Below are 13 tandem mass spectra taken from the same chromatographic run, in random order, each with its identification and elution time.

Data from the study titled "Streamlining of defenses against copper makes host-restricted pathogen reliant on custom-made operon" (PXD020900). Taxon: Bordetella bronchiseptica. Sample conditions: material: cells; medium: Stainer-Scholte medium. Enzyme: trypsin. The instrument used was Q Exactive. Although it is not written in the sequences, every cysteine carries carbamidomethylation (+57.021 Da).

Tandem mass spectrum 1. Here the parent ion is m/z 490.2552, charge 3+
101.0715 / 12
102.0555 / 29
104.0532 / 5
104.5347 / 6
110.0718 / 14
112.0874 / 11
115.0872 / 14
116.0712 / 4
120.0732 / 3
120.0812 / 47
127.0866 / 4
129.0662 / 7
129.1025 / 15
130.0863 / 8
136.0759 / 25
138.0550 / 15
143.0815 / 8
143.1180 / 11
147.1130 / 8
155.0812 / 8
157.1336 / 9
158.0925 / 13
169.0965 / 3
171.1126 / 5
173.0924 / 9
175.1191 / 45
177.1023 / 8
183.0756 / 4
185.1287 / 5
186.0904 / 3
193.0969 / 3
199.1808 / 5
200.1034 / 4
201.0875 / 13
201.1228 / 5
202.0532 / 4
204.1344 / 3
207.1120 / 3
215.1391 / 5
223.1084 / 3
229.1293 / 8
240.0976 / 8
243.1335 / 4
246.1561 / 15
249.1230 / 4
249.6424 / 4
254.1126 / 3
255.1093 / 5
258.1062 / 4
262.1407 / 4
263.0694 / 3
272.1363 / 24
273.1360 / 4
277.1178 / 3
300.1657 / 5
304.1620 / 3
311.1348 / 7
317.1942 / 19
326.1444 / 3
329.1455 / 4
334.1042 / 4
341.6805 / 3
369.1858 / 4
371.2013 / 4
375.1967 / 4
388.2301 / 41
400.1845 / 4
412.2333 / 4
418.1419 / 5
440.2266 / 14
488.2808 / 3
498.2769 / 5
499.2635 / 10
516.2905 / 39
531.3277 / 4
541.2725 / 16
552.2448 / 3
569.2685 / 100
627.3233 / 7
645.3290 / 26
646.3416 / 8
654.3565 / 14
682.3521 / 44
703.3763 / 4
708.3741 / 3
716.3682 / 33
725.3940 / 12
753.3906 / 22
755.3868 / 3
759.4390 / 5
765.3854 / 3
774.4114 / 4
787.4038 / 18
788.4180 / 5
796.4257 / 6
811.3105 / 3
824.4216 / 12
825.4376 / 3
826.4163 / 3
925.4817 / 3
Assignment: RDPAELAAEQAAAR [0.99]
Assignments:
569.2685 b5
175.1191 y1
682.3521 b6
388.2301 y4
516.2905 y5
716.3682 y7
102.0555 E immonium
645.3290 y6
272.1363 b2
753.3906 b7
317.1942 y3
787.4038 y8
541.2725 b10²⁺
246.1561 y2
440.2266 b4
654.3565 a6
115.0872 AA-CO internal
158.0925 y1-NH3
201.0875 AE internal
101.0715 Q immonium
725.3940 a7
824.4216 b8
112.0874 R-NH3 immonium
499.2635 y5-NH3
173.0924 AE-CO internal
157.1336 LA-CO internal
143.0815 AA internal
229.1293 y2-NH3
240.0976 EQ-H2O internal
311.1348 AEQ-H2O internal
627.3233 y6-H2O
300.1657 y3-NH3
255.1093 b2-NH3
185.1287 LA internal
215.1391 EL-CO internal
400.1845 AAEQ internal
369.1858 b3
183.0756 AE-H2O internal
258.1062 EQ internal
412.2333 a4
329.1455 AEQ internal
200.1034 QA internal
243.1335 EL internal
371.2013 y4-NH3
169.0965 PA internal
341.6805 b6²⁺
552.2448 b5-NH3
Recorded at 84.0 min

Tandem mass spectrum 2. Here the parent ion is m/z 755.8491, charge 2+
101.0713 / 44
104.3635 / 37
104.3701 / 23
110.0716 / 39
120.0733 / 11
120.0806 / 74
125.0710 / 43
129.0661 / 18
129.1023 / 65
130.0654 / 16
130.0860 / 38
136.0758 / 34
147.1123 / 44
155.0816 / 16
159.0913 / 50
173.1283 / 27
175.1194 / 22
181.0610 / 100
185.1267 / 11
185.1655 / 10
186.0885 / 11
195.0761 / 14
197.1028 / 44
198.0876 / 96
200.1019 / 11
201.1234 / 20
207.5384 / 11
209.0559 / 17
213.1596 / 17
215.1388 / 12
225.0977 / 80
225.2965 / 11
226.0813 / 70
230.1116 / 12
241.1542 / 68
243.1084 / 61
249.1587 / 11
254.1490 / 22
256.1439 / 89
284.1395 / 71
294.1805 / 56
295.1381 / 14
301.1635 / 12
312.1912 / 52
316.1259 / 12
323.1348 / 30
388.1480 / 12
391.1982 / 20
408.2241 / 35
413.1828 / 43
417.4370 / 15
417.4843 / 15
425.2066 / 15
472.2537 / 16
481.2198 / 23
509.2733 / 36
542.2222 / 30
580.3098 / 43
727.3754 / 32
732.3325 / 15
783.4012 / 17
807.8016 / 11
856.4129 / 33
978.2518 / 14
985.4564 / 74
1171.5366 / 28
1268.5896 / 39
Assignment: QNPWEEFATNFK [0.99]
Assignments:
256.1439 PW-CO internal
225.0977 b2-H2O
985.4564 y8
120.0806 F immonium
284.1395 PW internal
226.0813 b2-NH3
129.1023 y1-H2O
243.1084 b2
294.1805 y2
159.0913 W immonium
101.0713 a1
147.1123 y1
580.3098 y5
413.1828 PWE internal
1268.5896 y10
130.0860 y1-NH3
509.2733 y4
408.2241 y3
856.4129 y7
727.3754 y6
323.1348 b3-NH3
542.2222 PWEE internal
1171.5366 y9
391.1982 y3-NH3
316.1259 WE internal
Recorded at 186.8 min

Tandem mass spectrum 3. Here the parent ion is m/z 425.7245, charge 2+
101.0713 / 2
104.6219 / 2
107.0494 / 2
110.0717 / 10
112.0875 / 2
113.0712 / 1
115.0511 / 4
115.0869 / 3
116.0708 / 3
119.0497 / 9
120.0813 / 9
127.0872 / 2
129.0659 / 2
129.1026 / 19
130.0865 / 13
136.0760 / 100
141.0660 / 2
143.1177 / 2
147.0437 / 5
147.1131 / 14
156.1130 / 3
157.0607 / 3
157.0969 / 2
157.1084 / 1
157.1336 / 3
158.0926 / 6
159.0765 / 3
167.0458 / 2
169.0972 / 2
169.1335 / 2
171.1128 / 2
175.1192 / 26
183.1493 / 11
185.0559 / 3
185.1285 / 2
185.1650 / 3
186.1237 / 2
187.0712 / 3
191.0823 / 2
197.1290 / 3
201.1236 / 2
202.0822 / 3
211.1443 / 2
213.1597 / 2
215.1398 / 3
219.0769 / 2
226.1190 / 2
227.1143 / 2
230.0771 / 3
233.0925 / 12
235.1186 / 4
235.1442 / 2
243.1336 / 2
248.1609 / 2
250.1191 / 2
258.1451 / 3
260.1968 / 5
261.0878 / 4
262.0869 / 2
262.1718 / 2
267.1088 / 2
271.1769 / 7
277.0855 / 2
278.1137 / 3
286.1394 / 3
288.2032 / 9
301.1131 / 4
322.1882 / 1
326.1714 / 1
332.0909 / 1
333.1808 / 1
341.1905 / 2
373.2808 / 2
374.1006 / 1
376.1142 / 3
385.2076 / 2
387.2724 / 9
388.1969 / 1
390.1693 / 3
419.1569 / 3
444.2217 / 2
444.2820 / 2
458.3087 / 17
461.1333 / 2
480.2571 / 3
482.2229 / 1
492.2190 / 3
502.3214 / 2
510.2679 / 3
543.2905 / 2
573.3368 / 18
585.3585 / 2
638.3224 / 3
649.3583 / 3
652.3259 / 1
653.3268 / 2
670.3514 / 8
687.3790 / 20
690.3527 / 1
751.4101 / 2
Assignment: YNDAVLR [0.99]
Assignments:
136.0760 Y immonium
175.1192 y1
687.3790 y6
573.3368 y5
458.3087 y4
288.2032 y2
387.2724 y3
670.3514 y6-NH3
271.1769 y2-NH3
158.0926 y1-NH3
261.0878 b2-NH3
301.1131 NDA internal
230.0771 ND internal
185.1650 VL-CO internal
278.1137 b2
202.0822 ND-CO internal
286.1394 DAV internal
187.0712 DA internal
159.0765 DA-CO internal
376.1142 b3-NH3
112.0875 R-NH3 immonium
213.1597 VL internal
171.1128 AV internal
143.1177 AV-CO internal
250.1191 a2
157.1084 y1-H2O
Recorded at 61.5 min

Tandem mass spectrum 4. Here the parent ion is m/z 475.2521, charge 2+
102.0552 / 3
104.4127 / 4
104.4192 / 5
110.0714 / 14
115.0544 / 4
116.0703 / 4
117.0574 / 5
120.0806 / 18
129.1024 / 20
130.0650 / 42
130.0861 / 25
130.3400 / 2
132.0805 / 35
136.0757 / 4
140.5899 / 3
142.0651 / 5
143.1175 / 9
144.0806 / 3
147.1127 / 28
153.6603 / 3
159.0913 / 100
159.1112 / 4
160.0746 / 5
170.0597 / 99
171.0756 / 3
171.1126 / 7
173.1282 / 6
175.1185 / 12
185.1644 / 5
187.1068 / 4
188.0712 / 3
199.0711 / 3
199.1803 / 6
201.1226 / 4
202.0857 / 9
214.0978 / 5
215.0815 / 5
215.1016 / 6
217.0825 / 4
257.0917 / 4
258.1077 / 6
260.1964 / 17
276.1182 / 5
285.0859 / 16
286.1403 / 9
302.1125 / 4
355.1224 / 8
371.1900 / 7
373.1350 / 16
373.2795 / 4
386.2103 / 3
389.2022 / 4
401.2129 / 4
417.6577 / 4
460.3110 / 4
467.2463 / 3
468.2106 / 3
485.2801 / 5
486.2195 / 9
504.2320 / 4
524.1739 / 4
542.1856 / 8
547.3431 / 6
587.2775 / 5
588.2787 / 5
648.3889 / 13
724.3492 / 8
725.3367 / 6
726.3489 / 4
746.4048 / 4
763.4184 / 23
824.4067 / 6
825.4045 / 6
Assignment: WDTSSLIK [0.99]
Assignments:
159.0913 W immonium
147.1127 y1
130.0861 y1-NH3
763.4184 y7
129.1024 y1-H2O
260.1964 y2
648.3889 y6
258.1077 TSS-H2O internal
547.3431 y5
276.1182 TSS internal
373.2795 y3
302.1125 b2
389.2022 TSSL internal
460.3110 y4
Recorded at 134.1 min

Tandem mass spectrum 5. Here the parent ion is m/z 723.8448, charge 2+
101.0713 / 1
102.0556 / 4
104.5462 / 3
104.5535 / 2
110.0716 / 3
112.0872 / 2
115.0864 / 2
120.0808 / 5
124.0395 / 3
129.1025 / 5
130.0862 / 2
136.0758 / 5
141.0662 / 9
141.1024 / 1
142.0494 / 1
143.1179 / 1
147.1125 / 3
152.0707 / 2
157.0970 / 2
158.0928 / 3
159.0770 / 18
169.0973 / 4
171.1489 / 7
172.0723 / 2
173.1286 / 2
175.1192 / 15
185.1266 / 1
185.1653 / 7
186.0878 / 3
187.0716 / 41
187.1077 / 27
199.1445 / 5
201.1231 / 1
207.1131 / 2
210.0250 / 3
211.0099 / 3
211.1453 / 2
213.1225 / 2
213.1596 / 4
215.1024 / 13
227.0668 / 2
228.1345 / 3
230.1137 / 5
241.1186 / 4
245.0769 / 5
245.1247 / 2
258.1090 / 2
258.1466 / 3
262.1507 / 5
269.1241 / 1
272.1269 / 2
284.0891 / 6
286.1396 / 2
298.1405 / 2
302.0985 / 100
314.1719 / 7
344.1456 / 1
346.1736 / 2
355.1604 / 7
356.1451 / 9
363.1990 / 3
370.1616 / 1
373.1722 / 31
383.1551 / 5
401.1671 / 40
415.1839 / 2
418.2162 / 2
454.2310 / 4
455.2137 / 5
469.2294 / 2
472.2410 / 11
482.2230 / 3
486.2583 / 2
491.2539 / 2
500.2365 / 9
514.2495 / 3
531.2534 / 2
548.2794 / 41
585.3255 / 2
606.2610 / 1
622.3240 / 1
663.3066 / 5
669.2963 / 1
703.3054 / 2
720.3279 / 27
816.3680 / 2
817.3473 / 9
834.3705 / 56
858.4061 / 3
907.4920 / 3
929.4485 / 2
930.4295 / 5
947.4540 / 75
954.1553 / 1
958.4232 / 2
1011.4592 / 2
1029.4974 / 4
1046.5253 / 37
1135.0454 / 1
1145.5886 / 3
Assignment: GEDVVINGDGQTSR [0.99]
Assignments:
302.0985 b3
947.4540 y9
834.3705 y8
187.0716 b2
548.2794 y5
401.1671 b4
1046.5253 y10
373.1722 a4
720.3279 y7
187.1077 DV-CO internal
159.0770 a2
175.1192 y1
215.1024 DV internal
472.2410 a5
500.2365 b5
817.3473 y8-NH3
185.1653 VI-CO internal
171.1489 VV-CO internal
314.1719 DVV internal
284.0891 b3-H2O
383.1551 b4-H2O
199.1445 VV internal
230.1137 QT internal
245.0769 ED internal
262.1507 y2
663.3066 y6
930.4295 y9-NH3
1029.4974 y10-NH3
102.0556 E immonium
213.1596 VI internal
482.2230 b5-H2O
363.1990 y3
158.0928 y1-NH3
1145.5886 y11
228.1345 IN internal
186.0878 GQ internal
346.1736 y3-NH3
703.3054 y7-NH3
112.0872 R-NH3 immonium
929.4485 y9-H2O
227.0668 ED-H2O internal
172.0723 NG internal
531.2534 y5-NH3
491.2539 y4
816.3680 y8-H2O
245.1247 y2-NH3
101.0713 Q immonium
344.1456 EDV internal
Recorded at 73.2 min

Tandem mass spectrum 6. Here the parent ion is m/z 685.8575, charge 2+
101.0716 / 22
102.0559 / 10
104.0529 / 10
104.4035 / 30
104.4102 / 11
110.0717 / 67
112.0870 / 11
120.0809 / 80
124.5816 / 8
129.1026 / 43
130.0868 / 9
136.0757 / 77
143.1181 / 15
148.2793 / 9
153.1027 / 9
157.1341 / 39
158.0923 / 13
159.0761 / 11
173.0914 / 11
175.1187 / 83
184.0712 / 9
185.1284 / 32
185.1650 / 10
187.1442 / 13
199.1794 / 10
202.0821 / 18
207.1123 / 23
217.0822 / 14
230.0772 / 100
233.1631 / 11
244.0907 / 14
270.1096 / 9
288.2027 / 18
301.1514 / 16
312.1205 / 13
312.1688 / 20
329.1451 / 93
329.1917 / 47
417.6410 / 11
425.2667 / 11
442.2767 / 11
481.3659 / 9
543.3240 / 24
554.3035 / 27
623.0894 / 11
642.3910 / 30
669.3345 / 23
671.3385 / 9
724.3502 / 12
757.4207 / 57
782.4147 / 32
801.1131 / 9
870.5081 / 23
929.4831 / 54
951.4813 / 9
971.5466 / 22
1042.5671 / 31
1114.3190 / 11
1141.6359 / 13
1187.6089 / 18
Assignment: NDVLFIDEIHR [0.98]
Assignments:
230.0772 b2
329.1451 b3
175.1187 y1
120.0809 F immonium
110.0717 H immonium
929.4831 y7
782.4147 y6
1042.5671 y8
554.3035 y4
669.3345 y5
202.0821 a2
301.1514 a3
1141.6359 y9
158.0923 y1-NH3
312.1205 b3-NH3
112.0870 R-NH3 immonium
102.0559 E immonium
Likely co-fragmented peptide: LASETIDVTLPGR, 2+, precursor 686.38. Ions: b2 185.1284, y3 329.1917, y4 442.2767, y5 543.3240, y6 642.3910, y7 757.4207, y8 870.5081, y9 971.5466
Recorded at 156.2 min

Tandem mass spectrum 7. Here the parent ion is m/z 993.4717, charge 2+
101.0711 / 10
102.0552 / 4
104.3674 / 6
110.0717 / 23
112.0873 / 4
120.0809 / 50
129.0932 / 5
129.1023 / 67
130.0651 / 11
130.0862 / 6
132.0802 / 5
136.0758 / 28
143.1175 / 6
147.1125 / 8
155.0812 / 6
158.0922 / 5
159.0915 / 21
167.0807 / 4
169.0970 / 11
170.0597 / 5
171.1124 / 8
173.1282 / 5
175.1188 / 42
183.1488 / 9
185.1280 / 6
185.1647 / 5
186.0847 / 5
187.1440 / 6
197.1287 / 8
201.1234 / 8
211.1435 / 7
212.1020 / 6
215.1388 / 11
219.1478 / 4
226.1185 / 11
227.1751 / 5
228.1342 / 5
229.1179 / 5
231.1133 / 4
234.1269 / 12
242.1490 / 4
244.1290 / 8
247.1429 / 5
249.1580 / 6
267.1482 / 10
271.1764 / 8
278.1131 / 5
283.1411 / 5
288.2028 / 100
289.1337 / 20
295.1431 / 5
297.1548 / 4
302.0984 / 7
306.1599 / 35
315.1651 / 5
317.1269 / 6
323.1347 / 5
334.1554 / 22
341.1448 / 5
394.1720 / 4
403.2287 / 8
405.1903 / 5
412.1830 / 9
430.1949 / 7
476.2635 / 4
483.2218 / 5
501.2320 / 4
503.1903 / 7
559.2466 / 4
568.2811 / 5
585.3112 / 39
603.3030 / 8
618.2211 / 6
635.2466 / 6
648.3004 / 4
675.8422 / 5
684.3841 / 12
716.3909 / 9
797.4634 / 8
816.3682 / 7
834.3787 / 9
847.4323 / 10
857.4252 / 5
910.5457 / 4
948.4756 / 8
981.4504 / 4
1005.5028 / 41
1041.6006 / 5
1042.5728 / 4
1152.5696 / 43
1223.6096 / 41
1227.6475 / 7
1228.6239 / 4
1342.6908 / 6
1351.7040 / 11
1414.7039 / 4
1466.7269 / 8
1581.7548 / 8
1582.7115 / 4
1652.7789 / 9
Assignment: WFADDKAFGTMLAEDIR [0.99]
Assignments:
288.2028 y2
120.0809 F immonium
1152.5696 y10
175.1188 y1
1005.5028 y9
1223.6096 y11
306.1599 a2
334.1554 b2
159.0915 W immonium
1351.7040 y12
847.4323 y7
834.3787 b7
716.3909 y6
1652.7789 y15
1466.7269 y13
948.4756 y8
244.1290 DK internal
271.1764 y2-NH3
1581.7548 y14
403.2287 y3
201.1234 DI-CO internal
603.3030 y5
816.3682 b7-H2O
302.0984 ADD internal
430.1949 ADDK internal
185.1280 LA internal
635.2466 b5
158.0922 y1-NH3
568.2811 y10-NH3²⁺
229.1179 DI internal
405.1903 b3
315.1651 DKA internal
112.0873 R-NH3 immonium
981.4504 b8
102.0552 E immonium
Recorded at 186.9 min

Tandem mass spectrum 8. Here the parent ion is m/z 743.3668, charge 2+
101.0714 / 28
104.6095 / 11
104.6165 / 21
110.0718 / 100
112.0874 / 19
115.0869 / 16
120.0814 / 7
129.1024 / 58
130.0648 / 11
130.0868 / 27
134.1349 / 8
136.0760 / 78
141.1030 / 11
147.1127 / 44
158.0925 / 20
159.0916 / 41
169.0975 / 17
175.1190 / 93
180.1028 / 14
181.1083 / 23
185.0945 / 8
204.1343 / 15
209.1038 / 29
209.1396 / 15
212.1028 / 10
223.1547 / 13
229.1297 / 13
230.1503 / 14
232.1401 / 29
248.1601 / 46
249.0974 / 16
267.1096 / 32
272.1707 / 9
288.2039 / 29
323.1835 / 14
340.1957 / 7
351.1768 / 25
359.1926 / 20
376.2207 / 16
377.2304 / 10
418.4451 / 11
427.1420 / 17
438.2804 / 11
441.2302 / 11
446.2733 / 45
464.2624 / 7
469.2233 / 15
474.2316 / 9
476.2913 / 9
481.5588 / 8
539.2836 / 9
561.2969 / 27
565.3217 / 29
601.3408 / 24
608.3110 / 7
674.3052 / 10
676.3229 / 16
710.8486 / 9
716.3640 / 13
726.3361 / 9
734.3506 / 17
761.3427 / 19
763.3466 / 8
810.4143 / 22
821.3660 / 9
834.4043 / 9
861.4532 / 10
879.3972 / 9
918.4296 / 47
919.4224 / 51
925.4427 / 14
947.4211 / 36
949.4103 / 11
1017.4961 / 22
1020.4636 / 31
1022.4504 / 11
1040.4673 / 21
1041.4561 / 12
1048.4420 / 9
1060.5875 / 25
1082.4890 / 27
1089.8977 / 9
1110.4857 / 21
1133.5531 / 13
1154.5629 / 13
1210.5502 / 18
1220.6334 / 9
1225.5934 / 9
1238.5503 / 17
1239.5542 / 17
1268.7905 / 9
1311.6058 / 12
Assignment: APLREGADDDSLAR [0.99]
Assignments:
175.1190 y1
919.4224 y9
446.2733 y4
561.2969 y5
810.4143 b8
1110.4857 b11-NH3
1040.4673 b10
158.0925 y1-NH3
112.0874 R-NH3 immonium
169.0975 b2
734.3506 precursor-H2O²⁺
676.3229 y6
925.4427 b9
229.1297 y2-NH3
1311.6058 b13
1022.4504 b10-H2O
141.1030 a2
438.2804 b4
1048.4420 y10
Recorded at 61.6 min

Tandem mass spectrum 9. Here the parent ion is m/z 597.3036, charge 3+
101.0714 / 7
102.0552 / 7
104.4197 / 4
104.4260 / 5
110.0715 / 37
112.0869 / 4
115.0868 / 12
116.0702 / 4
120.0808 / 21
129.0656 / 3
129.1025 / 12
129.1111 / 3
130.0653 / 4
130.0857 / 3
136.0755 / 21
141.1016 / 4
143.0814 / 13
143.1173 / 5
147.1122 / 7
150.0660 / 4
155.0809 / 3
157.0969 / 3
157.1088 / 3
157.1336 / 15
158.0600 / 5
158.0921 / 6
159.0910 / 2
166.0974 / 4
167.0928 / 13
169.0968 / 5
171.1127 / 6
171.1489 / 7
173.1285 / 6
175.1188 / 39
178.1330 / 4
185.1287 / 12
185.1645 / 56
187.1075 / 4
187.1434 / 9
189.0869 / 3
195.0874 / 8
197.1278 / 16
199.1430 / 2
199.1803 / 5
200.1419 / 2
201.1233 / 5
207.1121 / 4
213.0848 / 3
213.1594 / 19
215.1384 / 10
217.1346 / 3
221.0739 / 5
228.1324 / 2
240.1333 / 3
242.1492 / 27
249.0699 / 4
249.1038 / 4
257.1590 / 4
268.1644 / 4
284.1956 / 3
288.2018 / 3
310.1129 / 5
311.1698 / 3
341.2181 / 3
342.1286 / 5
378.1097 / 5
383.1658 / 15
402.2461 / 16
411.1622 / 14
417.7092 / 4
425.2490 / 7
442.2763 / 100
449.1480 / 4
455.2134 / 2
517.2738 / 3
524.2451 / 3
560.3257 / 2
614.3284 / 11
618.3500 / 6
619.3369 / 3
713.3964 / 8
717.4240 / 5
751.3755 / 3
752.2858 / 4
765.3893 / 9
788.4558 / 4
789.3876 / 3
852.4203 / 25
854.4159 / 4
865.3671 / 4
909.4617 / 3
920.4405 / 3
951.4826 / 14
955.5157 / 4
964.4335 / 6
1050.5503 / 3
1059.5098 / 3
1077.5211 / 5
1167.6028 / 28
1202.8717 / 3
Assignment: VLTDGHPDEIVGDPAVR [0.90]
Assignments:
442.2763 y4
185.1645 a2
175.1188 y1
110.0715 H immonium
1167.6028 y11
213.1594 b2
411.1622 TDGH internal
614.3284 y6
713.3964 y7
102.0552 E immonium
425.2490 y4-NH3
158.0921 y1-NH3
964.4335 b9
310.1129 DGH internal
342.1286 PDE internal
1077.5211 b10
112.0869 R-NH3 immonium
257.1590 y2-NH3
268.1644 PAV internal
955.5157 y9
789.3876 y15²⁺
1059.5098 b10-H2O
157.1088 y1-H2O
455.2134 PDEI internal
Recorded at 125.0 min

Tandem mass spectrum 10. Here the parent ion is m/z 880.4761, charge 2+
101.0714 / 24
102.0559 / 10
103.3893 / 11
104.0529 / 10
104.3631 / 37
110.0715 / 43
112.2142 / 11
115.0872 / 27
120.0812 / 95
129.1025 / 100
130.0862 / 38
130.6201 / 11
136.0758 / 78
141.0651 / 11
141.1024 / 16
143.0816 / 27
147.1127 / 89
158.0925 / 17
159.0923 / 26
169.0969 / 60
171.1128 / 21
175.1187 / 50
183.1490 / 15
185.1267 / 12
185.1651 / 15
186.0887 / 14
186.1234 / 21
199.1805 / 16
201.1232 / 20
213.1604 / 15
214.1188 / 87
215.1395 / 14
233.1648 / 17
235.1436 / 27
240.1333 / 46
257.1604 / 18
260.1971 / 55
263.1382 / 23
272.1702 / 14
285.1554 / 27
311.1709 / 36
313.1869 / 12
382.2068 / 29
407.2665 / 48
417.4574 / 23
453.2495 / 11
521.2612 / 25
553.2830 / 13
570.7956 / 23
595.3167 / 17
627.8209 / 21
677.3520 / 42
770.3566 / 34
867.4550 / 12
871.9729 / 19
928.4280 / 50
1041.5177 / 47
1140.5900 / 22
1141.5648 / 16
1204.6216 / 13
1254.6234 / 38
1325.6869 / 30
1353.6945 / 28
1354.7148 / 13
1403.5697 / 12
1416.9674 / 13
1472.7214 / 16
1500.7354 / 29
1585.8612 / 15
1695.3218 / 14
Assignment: RPLCQDTGIVNVFLK [0.99]
Assignments:
129.1025 y1-H2O
120.0812 F immonium
147.1127 y1
260.1971 y2
928.4280 b8
407.2665 y3
1041.5177 b9
677.3520 b12²⁺
130.0862 y1-NH3
1254.6234 b11
770.3566 b6
1353.6945 b12
521.2612 b9²⁺
101.0714 Q immonium
570.7956 b10²⁺
1140.5900 b10
627.8209 b11²⁺
871.9729 precursor-NH3²⁺
1585.8612 y14-H2O
313.1869 VNV internal
Recorded at 172.9 min

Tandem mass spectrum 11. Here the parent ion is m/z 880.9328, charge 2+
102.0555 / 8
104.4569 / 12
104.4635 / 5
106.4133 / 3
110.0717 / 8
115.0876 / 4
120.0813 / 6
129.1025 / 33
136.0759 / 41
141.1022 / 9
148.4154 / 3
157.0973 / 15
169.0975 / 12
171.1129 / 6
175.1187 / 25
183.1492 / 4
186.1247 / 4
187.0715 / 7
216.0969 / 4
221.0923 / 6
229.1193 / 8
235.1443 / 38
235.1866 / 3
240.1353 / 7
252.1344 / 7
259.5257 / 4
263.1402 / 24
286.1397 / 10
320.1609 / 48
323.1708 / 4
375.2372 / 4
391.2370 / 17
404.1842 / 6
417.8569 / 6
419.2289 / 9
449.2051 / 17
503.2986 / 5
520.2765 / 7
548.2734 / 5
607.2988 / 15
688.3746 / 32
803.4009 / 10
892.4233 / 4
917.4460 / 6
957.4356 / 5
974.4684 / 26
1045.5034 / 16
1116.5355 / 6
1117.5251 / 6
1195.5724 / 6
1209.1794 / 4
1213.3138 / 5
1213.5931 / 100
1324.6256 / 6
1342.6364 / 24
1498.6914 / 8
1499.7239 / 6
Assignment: VYGVEPAAGNDGQQSLR [0.99]
Assignments:
1213.5931 y12
320.1609 b3
136.0759 Y immonium
235.1443 a2
129.1025 GV-CO internal
688.3746 y6
974.4684 y9
175.1187 y1
263.1402 b2
1342.6364 y13
391.2370 a4
449.2051 YGVE internal
1045.5034 y10
607.2988 y12²⁺
157.0973 GV internal
169.0975 PA internal
803.4009 y7
286.1397 GVE internal
419.2289 b4
141.1022 PA-CO internal
229.1193 VE internal
102.0555 E immonium
240.1353 PAA internal
520.2765 a5
1116.5355 y11
1195.5724 y12-H2O
221.0923 YG internal
1324.6256 y13-H2O
917.4460 y8
503.2986 y4
957.4356 y9-NH3
548.2734 b5
375.2372 y3
216.0969 QS internal
Recorded at 105.8 min

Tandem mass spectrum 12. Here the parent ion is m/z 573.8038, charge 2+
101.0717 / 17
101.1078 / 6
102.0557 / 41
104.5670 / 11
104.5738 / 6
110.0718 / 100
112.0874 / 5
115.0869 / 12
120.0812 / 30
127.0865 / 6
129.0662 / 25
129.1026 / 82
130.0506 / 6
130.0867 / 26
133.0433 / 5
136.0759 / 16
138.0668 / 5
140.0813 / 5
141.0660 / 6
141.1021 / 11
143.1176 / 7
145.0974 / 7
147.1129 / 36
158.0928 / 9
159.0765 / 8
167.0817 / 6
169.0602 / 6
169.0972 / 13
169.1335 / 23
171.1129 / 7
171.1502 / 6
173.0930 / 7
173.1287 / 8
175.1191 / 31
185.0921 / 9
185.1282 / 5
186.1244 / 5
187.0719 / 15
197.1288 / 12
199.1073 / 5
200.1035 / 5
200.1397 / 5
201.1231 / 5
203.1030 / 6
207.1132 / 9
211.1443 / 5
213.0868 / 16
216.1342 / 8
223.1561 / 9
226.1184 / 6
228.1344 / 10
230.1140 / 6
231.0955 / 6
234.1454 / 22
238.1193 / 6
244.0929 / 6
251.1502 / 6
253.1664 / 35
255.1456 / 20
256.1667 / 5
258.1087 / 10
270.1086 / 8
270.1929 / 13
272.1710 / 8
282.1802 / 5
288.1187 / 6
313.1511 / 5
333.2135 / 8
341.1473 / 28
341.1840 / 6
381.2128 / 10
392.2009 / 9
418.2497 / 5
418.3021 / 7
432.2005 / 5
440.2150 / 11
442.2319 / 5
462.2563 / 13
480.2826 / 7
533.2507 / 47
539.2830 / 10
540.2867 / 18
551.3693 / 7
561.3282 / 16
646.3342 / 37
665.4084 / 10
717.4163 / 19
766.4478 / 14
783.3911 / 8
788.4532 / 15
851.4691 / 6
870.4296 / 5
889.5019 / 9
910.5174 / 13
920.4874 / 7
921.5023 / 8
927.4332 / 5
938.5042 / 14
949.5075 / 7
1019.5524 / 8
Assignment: AGETAGVVESVK [0.98]
Assignments:
129.1026 y1-H2O
102.0557 E immonium
147.1129 y1
341.1473 b4-H2O
130.0867 y1-NH3
129.0662 b2
717.4163 y7
101.0717 a2
561.3282 y5
788.4532 y8
462.2563 y4
258.1087 b3
889.5019 y9
333.2135 y3
230.1140 a3
101.1078 K immonium
Recorded at 70.7 min

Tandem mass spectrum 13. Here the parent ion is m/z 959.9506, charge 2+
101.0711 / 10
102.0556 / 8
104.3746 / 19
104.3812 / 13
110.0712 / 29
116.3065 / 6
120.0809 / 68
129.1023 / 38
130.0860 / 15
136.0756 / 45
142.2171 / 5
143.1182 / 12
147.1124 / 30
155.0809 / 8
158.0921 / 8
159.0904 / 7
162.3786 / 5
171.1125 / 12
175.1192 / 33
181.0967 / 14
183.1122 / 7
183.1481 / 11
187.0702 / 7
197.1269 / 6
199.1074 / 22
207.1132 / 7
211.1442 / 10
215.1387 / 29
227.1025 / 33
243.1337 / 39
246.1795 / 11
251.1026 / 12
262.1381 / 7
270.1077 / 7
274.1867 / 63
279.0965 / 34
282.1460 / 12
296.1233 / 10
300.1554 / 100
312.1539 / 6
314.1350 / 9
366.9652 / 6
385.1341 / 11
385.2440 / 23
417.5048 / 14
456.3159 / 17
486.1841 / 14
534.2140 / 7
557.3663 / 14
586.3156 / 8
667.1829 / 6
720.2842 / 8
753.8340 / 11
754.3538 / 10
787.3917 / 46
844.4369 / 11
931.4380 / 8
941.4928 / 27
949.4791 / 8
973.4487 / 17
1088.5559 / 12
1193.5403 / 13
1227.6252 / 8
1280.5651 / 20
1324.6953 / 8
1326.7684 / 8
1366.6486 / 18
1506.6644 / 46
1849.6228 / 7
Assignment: LEGLPESGYGEPVSDDVR [0.99]
Assignments:
300.1554 b3
274.1867 y2
1506.6644 y14
787.3917 y7
136.0756 Y immonium
243.1337 b2
175.1192 y1
215.1387 a2
1280.5651 y12
973.4487 y9
1193.5403 y11
282.1460 b3-H2O
753.8340 y14²⁺
296.1233 PES-H2O internal
314.1350 PES internal
102.0556 E immonium
158.0921 y1-NH3
534.2140 PESGY internal
Recorded at 156.8 min